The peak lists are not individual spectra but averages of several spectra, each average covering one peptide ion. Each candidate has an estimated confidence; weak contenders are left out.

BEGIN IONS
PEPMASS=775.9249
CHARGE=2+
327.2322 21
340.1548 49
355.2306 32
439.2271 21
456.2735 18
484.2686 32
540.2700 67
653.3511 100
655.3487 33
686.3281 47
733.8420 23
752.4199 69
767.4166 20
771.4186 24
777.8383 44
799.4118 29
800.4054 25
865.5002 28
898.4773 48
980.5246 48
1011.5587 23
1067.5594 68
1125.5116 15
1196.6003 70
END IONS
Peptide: AGIIESDLVLTVSPH
Estimated confidence: secure
PTMs: none; Matched intensity: 91%; Bond coverage: 10 of 14; Order taken from the database: A1-I3, S13-H15
Peak assignments: 327.2322 a(4) | 340.1548 y(3) | 355.2306 b(4) | 439.2271 y(4) | 456.2735 a(5) | 484.2686 b(5) | 540.2700 y(5) | 653.3511 y(6) | 655.3487 y(12)²⁺ | 686.3281 b(7) | 752.4199 y(7) | 767.4166 precursor-NH3²⁺ | 771.4186 a(8) | 799.4118 b(8) | 800.4054 b(8) 13C | 865.5002 y(8) | 898.4773 b(9) | 980.5246 y(9) | 1011.5587 b(10) | 1067.5594 y(10) | 1196.6003 y(11)

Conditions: The sample comes from Zea mays. Fragmentation used: CID.